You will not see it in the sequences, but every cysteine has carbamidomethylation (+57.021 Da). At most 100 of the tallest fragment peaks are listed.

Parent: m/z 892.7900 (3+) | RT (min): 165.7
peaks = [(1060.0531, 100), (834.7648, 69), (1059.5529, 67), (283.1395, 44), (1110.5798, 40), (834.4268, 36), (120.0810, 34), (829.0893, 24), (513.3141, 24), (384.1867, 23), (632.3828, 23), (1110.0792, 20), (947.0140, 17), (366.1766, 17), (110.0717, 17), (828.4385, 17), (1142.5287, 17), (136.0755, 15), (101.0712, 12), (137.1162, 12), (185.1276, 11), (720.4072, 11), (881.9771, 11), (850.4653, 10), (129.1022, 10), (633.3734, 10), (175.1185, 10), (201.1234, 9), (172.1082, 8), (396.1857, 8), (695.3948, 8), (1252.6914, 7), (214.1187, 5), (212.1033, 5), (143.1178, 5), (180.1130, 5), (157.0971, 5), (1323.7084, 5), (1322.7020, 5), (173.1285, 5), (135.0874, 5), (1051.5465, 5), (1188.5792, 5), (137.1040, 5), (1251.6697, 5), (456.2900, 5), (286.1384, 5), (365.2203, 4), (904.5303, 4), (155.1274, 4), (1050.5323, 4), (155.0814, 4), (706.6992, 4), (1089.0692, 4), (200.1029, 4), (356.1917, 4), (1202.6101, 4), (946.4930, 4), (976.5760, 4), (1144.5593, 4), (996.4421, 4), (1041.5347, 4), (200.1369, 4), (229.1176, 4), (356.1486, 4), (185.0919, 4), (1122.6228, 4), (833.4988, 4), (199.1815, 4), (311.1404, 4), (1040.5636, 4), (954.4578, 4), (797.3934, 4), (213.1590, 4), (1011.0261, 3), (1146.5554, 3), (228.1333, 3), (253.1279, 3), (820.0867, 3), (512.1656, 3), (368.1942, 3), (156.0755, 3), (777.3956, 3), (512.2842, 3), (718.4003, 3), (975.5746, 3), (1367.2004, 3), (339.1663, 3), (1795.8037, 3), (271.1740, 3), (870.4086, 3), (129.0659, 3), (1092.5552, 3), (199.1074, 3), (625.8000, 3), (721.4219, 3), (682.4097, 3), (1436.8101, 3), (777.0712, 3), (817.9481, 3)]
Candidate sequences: {"SSPGQTPEEGAQALAEFAALHGPALRA": "strong, 90%"}
Error: +6.7 ppm
Share of listed intensity explained: 37%
Cleavages seen: 9 of 26
Taxon: Homo sapiens
Order not shown by the fragments: P3-Q5, P7-E8, E9-A13, E16-F17, A18-L20, H21-A27
Peak identities: 101.0712 (Q immonium); 110.0717 (H immonium); 120.0810 (F immonium); 283.1395 (internal PGQ); 311.1404 (b4-18); 356.1486 (internal PEE); 721.4219 (y7); 834.7648 (y25^3+); 947.0140 (y19^2+); 976.5760 (y10); 1051.5465 (y21-17^2+); 1060.0531 (y21^2+); 1110.5798 (y22^2+); 1251.6697 (y25^2+); 1252.6914 (y12); 1323.7084 (y13); 1436.8101 (y14)

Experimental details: The sample material stems from Homo sapiens. Recorded for this sample: material: formalin-fixed paraffin-embedded tumor tissue; clinical group: diffuse large B-cell lymphoma; mixed: patient tumor and super-SILAC cell line standard; extract: tryptic peptides, strong anion exchange fractionation. Fragmentation = HCD.